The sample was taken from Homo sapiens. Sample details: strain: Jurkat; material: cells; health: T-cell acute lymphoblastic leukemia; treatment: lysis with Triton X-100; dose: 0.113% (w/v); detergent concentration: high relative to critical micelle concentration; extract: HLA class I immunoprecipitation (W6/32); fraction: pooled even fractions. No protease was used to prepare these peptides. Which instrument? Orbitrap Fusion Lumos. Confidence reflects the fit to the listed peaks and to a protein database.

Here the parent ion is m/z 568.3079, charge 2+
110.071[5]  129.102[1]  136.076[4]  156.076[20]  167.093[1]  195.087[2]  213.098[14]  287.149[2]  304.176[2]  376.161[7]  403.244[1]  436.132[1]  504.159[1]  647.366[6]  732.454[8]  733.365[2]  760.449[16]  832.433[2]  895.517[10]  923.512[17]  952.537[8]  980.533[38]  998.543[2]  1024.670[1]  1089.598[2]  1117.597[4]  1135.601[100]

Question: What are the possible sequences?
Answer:
1. FRVPFIYGH, probability 99%

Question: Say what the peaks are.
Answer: 110.071 -> immonium H, 136.076 -> immonium Y, 156.076 -> y1, 195.087 -> y2-18, 213.098 -> y2, 287.149 -> b2-17, 304.176 -> b2, 376.161 -> y3, 403.244 -> b3, 647.366 -> b5, 732.454 -> a6, 733.365 -> y6, 760.449 -> b6, 832.433 -> y7, 895.517 -> a7, 923.512 -> b7, 952.537 -> a8, 980.533 -> b8, 1135.601 -> parent

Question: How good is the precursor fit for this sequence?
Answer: Error in ppm: +3.3 (calculated m/z 568.3060).